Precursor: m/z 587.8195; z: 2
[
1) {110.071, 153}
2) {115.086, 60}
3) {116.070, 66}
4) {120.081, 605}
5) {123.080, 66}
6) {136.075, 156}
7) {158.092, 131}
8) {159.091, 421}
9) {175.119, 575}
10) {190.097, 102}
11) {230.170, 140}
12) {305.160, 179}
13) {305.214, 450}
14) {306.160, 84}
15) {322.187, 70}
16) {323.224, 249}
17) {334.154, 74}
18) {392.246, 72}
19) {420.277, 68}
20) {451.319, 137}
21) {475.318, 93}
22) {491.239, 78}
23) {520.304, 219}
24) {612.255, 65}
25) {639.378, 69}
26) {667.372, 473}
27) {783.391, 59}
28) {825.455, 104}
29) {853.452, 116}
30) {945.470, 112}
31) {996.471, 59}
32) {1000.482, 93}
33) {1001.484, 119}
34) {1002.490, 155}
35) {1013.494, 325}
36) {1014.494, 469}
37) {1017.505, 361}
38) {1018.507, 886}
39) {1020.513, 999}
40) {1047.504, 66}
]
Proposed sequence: (tmtpro)-SGAFWFR [0.98]
Modifications: a TMTpro tag on the N-terminus | Chemical formula: C51[13C]7H80N12[15N]2O12 | Precursor mass error: -1.0 ppm | Bonds covered: 5 of 6 | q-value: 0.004 | From protein: Microfibril-associated glycoprotein 4 (MFAP4, P55083) | Protein positions: 204-210 | Stretches of unproven order: G2-A3
Labelled peaks: 120.081: imm F, 158.092: y1-NH3, 159.091: imm W, 175.119: y1, 305.160: y2-NH3, 305.214: tag ion, 322.187: y2, 392.246: b1, 491.239: y3-NH3, 520.304: b3, 639.378: a4, 667.372: b4, 783.391: y6, 825.455: a5, 853.452: b5

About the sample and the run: The material is from Homo sapiens. Cleaved with trypsin. Spectra were recorded on Orbitrap Exploris 480 using HCD fragmentation.